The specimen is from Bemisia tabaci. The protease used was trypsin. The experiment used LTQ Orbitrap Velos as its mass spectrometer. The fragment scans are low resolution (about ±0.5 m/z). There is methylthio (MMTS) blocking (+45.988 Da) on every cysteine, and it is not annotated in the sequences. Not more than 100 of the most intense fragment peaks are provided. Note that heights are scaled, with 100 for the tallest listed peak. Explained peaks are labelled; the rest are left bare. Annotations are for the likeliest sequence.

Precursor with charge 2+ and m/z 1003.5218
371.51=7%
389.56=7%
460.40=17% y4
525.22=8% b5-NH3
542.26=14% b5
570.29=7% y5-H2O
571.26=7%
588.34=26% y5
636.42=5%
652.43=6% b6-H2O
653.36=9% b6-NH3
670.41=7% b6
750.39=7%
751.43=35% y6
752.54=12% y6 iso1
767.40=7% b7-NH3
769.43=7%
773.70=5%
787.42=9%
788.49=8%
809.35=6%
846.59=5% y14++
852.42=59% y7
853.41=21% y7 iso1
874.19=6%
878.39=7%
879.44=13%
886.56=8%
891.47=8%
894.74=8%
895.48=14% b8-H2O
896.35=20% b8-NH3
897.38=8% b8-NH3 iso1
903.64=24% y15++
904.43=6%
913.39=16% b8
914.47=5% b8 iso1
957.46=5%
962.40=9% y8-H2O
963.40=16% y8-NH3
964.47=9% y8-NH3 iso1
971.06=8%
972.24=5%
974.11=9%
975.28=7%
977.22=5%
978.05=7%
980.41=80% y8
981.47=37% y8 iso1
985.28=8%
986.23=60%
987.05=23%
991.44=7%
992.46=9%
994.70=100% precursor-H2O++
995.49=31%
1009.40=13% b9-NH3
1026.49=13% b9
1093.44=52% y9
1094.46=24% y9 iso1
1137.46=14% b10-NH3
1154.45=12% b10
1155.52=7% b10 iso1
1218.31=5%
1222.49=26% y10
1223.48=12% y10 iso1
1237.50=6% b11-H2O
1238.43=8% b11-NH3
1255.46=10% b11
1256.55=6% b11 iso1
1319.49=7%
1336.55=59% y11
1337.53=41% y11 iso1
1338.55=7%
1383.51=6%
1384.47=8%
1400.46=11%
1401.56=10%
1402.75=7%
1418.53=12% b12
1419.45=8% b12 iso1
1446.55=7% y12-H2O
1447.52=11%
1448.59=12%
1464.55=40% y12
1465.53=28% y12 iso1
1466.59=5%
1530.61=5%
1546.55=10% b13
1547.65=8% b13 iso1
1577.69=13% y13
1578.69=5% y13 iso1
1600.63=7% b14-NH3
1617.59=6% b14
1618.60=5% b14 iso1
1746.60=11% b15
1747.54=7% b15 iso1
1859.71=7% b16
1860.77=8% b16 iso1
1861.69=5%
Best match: SLNNLQNEIQTYQAEIK - 90%
Modified residues: none
Chemical formula: C86H140N24O31
Monoisotopic mass: 2005.0116 Da
Share of listed intensity explained: 72%
Bonds covered: 15 of 16
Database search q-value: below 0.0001
Species: Bemisia tabaci
Residues whose order the peaks leave open: S1-L2